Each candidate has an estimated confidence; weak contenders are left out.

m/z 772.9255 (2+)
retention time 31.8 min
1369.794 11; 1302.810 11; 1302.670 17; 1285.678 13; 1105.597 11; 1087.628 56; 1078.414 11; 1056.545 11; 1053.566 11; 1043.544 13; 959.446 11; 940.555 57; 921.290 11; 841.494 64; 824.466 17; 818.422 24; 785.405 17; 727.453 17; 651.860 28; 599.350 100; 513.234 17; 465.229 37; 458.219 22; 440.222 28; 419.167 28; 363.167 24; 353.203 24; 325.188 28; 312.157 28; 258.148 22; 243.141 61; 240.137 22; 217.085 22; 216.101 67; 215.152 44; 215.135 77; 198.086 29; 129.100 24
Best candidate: EISQFVNKPNLQK
Confidence: 99%
Next best: none
Formula: C69H113N19O21
Calculated mass: 1543.8358 Da
Intensity explained: 53%
Bonds covered: 7 of 12
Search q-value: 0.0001
From protein: Golgb1 protein (Golgb1, B2RWW2)
Location: 441-453
Measured neutral mass: 1543.836 Da
Peaks accounted for: 599.350 is y5, 215.135 is a2, 841.494 is y7, 940.555 is y8, 1087.628 is y9, 325.188 is int(PNL), 312.157 is b3-H2O, 440.222 is b4-H2O, 651.860 is y11 2+, 363.167 is int(SQF), 458.219 is b4, 258.148 is y2-NH3, 727.453 is y6, 824.466 is y7-NH3, 1043.544 is b9, 1285.678 is y11-NH3

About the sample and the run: Species sampled: Mus musculus. Sample details: material: testis; genotype: PRSS37-EGFP knock-in heterozygous; extract: anti-GFP immunoprecipitation. Protease for the digest: trypsin. Analysis was carried out on TripleTOF 5600.